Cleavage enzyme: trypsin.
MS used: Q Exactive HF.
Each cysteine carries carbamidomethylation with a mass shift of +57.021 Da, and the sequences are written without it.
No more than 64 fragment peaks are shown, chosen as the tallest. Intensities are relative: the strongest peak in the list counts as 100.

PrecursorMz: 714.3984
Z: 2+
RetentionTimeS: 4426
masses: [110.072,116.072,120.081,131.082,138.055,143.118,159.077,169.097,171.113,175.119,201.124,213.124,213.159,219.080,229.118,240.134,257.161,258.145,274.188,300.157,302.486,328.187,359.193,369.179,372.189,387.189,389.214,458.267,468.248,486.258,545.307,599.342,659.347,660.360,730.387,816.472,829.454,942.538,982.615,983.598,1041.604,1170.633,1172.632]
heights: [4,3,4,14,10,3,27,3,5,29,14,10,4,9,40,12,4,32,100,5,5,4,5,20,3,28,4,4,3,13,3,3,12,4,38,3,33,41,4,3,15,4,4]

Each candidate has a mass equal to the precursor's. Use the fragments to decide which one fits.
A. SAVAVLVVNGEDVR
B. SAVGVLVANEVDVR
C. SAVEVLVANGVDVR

C

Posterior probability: 99%
Assignments:
175.119: y1
274.188: y2
389.214: y3
545.307: y5
659.347: y6
730.387: y7
829.454: y8
942.538: y9
1041.604: y10
1170.633: y11
159.077: b2
258.145: b3
387.189: b4
486.258: b5
599.342: b6
257.161: y2-17
372.189: y3-17
240.134: b3-18
369.179: b4-18
468.248: b5-18
131.082: a2
359.193: a4
143.118: int. AV-28
171.113: int. AV
201.124: int. VE-28
213.159: int. VL
229.118: int. VE
300.157: int. AVE
328.187: int. VEV